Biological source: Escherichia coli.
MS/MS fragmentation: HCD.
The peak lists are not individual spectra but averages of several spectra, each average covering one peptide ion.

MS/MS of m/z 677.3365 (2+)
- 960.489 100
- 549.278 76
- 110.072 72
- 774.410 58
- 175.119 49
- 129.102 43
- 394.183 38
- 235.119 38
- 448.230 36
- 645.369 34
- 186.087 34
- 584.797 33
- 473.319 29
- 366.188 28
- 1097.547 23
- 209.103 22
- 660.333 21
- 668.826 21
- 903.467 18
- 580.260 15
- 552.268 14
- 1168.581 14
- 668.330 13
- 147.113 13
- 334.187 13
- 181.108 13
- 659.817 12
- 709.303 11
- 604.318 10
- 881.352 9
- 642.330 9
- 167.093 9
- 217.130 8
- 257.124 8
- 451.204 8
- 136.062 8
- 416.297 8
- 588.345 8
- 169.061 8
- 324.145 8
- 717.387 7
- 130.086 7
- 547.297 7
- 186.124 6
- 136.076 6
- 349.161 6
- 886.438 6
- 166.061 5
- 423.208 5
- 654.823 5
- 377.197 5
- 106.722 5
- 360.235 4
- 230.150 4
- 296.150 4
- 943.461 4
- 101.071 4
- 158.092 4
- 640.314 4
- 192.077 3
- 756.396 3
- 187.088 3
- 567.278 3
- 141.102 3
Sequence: GQAHWEGDIKRG (99%)
Modifications: none
Chemical formula: C58H88N20O18
Monoisotopic mass: 1352.6585 Da
Explained intensity: 65%
Bonds covered: 8 of 11
Protein match: Peroxiredoxin OsmC (osmC, P0C0L2)
Position in protein: 7-18
Peak labels:
- 960.489 100 y8
- 549.278 76 y9 2+
- 110.072 72 immonium H
- 774.410 58 y7
- 175.119 49 ?
- 129.102 43 ?
- 394.183 38 b4
- 235.119 38 ?
- 448.230 36 ?
- 645.369 34 y6
- 186.087 34 b2
- 584.797 33 y10 2+
- 473.319 29 y4
- 366.188 28 a4
- 1097.547 23 y9
- 209.103 22 internal AH
- 660.333 21 ?
- 668.826 21 precursor-NH3 2+
- 903.467 18 ?
- 580.260 15 b5
- 552.268 14 a5
- 1168.581 14 y10
- 668.330 13 precursor-H2O 2+
- 147.113 13 ?
- 334.187 13 ?
- 181.108 13 internal AH-CO
- 659.817 12 ?
- 709.303 11 b6
- 604.318 10 ?
- 881.352 9 b8
- 642.330 9 ?
- 167.093 9 ?
- 217.130 8 ?
- 257.124 8 b3
- 451.204 8 ?
- 136.062 8 ?
- 416.297 8 ?
- 588.345 8 y5
- 169.061 8 b2-NH3
- 324.145 8 internal HW
- 717.387 7 ?
- 130.086 7 ?
- 547.297 7 ?
- 186.124 6 ?
- 136.076 6 ?
- 349.161 6 ?
- 886.438 6 ?
- 166.061 5 ?
- 423.208 5 ?
- 654.823 5 ?
- 377.197 5 ?
- 106.722 5 ?
- 360.235 4 y3
- 230.150 4 ?
- 296.150 4 internal HW-CO
- 943.461 4 y8-NH3
- 101.071 4 immonium Q
- 158.092 4 a2
- 640.314 4 y11-NH3 2+
- 192.077 3 ?
- 756.396 3 y7-H2O
- 187.088 3 b2 13C
- 567.278 3 ?
- 141.102 3 ?